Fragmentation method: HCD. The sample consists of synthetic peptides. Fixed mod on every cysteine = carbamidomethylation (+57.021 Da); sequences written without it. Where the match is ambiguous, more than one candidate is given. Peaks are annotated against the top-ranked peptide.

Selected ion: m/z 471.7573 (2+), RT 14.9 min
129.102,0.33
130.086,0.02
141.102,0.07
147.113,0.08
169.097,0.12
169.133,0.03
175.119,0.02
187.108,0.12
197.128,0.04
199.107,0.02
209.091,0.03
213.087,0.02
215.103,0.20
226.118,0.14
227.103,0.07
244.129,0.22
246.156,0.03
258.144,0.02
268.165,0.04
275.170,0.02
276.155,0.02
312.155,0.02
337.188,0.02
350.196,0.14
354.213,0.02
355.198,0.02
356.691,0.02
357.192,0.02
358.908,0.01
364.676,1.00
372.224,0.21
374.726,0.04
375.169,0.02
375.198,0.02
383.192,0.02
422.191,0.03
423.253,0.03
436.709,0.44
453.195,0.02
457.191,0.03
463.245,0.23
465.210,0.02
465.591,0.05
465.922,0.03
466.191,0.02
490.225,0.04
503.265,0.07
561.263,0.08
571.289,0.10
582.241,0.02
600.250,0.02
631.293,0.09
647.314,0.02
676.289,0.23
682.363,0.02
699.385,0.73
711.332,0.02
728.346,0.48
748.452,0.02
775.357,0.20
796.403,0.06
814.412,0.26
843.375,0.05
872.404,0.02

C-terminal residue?
Residue: lysine (K).

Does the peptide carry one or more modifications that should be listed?
No modifications to list.

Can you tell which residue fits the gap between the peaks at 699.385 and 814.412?
The interval measures 115.027 and matches aspartate (D), residue mass 115.027.

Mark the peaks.
147.113 is y1 | 275.170 is y2 | 372.224 is y3 | 503.265 is y4 | 699.385 is y6 | 350.196 is y6++ | 814.412 is y7 | 244.129 is b2 | 571.289 is b5 | 796.403 is b7 | 129.102 is y1-H2O | 130.086 is y1-NH3 | 258.144 is y2-NH3 | 354.213 is y3-H2O | 355.198 is y3-NH3 | 682.363 is y6-NH3 | 226.118 is b2-H2O | 227.103 is b2-NH3 | 463.245 is p-NH3++ | 312.155 is DPV internal

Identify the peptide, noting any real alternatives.
KDPVMPQK [99%]

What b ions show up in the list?
b2, b5 and b7.

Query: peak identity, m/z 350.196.
Ion y6++ is the peak at m/z 350.196: the last 6 residues (PVMPQK), charge 2+.